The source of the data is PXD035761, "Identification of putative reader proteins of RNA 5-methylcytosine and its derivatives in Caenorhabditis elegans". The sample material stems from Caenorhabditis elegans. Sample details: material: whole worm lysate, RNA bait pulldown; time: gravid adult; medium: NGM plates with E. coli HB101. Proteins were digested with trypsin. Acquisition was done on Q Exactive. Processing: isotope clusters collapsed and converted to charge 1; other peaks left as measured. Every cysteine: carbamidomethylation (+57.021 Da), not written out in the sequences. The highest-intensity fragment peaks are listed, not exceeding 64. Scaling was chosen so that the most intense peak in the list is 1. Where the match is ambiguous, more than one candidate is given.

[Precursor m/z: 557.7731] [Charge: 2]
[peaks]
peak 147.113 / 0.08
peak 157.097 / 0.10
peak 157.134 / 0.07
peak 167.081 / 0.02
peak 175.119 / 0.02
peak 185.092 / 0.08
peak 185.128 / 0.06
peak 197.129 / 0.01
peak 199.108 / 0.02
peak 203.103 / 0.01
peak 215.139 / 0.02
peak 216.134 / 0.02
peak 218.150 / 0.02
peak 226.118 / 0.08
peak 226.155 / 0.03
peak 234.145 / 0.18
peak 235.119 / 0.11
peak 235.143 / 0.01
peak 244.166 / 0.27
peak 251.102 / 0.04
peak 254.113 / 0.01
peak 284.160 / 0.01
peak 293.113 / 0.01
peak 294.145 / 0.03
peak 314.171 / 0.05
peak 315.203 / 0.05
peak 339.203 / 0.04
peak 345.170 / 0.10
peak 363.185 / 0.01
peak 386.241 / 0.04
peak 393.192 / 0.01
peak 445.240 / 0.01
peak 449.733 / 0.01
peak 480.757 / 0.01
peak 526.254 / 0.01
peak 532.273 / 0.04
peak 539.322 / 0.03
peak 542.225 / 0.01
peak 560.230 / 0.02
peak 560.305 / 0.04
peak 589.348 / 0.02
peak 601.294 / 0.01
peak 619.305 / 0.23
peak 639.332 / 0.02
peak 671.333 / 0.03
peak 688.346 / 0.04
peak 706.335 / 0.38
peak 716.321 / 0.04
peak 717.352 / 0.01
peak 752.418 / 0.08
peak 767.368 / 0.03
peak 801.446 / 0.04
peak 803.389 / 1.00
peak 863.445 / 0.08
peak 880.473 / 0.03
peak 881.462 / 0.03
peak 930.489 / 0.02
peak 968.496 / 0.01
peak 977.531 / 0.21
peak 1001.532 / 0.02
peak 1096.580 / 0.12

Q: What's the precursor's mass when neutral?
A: Subtract 1.00728 from the m/z and multiply the result by 2: 1113.532 Da.

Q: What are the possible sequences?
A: (-17.03)-QTVPSSSSNPK
Reliability: confident

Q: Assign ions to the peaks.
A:
- y8, 803.389
- y7, 706.335
- y2, 244.166
- y6, 619.305
- y1, 147.113
- a2, 185.092
- y5, 532.273
- y2-H2O, 226.155
- b3-H2O, 294.145
- int PSSSSN, 560.230
- a3, 284.160
- int VP, 197.129
- y4, 445.240
- y8-H2O^2, 393.192
- y6-H2O, 601.294